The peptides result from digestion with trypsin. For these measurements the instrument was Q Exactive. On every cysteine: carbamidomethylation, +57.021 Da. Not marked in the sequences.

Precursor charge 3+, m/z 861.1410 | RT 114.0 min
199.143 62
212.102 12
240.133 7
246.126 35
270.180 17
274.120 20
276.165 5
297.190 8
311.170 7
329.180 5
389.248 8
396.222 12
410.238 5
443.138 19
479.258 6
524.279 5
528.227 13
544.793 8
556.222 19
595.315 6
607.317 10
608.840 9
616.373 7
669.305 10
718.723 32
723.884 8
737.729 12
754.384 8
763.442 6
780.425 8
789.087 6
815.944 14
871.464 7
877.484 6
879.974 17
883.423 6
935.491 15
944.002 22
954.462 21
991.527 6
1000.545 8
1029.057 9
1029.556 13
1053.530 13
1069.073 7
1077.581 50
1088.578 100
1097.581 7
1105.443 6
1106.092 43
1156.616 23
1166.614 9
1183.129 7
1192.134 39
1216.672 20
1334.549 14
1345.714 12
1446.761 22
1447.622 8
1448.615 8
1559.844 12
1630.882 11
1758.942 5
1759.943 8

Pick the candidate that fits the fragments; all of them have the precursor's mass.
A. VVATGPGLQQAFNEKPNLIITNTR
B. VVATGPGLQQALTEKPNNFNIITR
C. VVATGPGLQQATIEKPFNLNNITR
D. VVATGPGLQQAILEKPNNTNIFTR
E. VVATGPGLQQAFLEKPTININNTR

VVATGPGLQQALTEKPNNFNIITR (B). Matched b and y ions by option: 16 for A, 28 for B, 23 for C, 18 for D and 16 for E.

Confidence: confident
Ion assignments: {"1088.58": "y9", "199.14": "b2", "1077.58": "y19²⁺", "1106.09": "y20²⁺", "1192.13": "y22²⁺", "1156.62": "y21²⁺", "944.00": "y16²⁺", "1446.76": "y12", "1216.67": "y10", "879.97": "y15²⁺", "270.18": "b3", "935.49": "y16-NH3²⁺", "815.94": "y14²⁺", "1029.56": "y18²⁺ 13C", "212.10": "internal-PN", "1559.84": "y13", "396.22": "internal-PGLQ", "1345.71": "y11", "1630.88": "y14", "1029.06": "y18²⁺", "608.84": "y10²⁺", "723.88": "y12²⁺", "389.25": "y3", "544.79": "y9²⁺", "1000.55": "y17²⁺", "780.43": "y13²⁺", "1759.94": "y15 13C", "616.37": "y5", "1097.58": "y20-NH3²⁺", "1183.13": "y22-H2O²⁺", "1069.07": "y19-NH3²⁺", "871.46": "y15-NH3²⁺", "991.53": "y8", "877.48": "y7", "595.32": "internal-PGLQQA", "763.44": "y6", "1758.94": "y15", "524.28": "internal-PGLQQ", "410.24": "b5-H2O", "276.17": "y2", "329.18": "internal-VATG"}